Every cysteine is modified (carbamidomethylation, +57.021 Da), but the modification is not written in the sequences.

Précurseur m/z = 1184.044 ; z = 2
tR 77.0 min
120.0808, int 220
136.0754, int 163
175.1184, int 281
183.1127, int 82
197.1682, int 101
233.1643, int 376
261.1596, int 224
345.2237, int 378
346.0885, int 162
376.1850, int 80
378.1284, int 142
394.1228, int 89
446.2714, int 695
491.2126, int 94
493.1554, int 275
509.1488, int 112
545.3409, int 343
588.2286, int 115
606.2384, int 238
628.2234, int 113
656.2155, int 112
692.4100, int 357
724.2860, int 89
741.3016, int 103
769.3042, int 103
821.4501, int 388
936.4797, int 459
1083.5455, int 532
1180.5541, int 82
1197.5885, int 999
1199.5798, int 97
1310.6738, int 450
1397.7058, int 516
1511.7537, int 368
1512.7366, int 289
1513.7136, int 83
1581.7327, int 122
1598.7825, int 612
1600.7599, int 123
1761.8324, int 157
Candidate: IFDDDYSNSLNFDEFVTGLR [0.99]
Mods: none
Elemental formula: C106H151N25O37
Calculated monoisotopic mass: 2366.0703 Da
Explained intensity: 87%
Backbone bonds with an ion: 17 of 19
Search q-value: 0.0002
Precursor neutral mass: 2366.073 Da
Order taken from the database: I1-F2, G18-L19
Assignments: imm. F 120.0808, imm. Y 136.0754, y1 175.1184, a2 233.1643, b2 261.1596, y3 345.2237, int. DDD 346.0885, b3 376.1850, int. FDD 378.1284, int. DDY 394.1228, y4 446.2714, b4 491.2126, int. FDDD 493.1554, int. DDDY 509.1488, y5 545.3409, b5-H2O 588.2286, b5 606.2384, y6 692.4100, b6 769.3042, y7 821.4501, y8 936.4797, y9 1083.5455, y10-NH3 1180.5541, y10 1197.5885, y11 1310.6738, y12 1397.7058, y13 1511.7537, y14 1598.7825, y15 1761.8324

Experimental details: Cleaved with trypsin. The data were collected using HCD fragmentation.